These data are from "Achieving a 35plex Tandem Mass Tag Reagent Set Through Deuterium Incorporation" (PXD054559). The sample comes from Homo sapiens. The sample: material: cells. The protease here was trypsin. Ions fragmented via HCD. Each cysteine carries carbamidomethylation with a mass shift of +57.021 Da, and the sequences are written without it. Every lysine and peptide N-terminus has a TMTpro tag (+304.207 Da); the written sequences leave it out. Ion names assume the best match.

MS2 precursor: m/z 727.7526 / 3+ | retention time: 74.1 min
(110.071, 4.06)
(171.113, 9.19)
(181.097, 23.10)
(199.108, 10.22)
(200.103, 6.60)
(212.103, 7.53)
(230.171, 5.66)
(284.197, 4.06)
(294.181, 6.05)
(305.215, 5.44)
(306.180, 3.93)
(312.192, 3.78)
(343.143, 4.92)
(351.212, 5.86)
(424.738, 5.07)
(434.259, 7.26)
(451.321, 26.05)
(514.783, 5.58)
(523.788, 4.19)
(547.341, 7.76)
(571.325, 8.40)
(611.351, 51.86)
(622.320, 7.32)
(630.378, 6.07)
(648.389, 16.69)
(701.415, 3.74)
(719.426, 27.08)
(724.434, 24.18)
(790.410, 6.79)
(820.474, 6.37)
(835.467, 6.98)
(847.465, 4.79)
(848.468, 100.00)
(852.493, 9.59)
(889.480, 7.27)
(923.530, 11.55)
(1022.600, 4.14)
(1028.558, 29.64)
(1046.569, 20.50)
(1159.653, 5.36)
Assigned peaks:
internal VA: 171.113
internal PT-H2O: 181.097
internal PT: 199.108
internal AQ: 200.103
internal IVA: 284.197
internal PTI-H2O: 294.181
tag ion: 305.215
y2++: 306.180
internal PTI: 312.192
b1+: 434.259
y1+: 451.321
b2+: 547.341
y2+: 611.351
b3-H2O+: 630.378
b3+: 648.389
b4-H2O+: 701.415
b4+: 719.426
y3+: 724.434
a5+: 820.474
y4-NH3+: 835.467
b5+: 848.468
y4+: 852.493
y5+: 923.530
y6+: 1022.600
b7-H2O+: 1028.558
b7+: 1046.569
b8+: 1159.653
Putative peptide: ELTAEPTIVAQLCK
Posterior probability: 99%
Monoisotopic mass: 2180.2372 Da
Precursor error: -0.6 ppm
Matched intensity: 85%
Cleavages seen: 12 of 13
From protein: Thiamine-triphosphatase (THTPA, Q9BU02)
Neutral mass: 2180.236 Da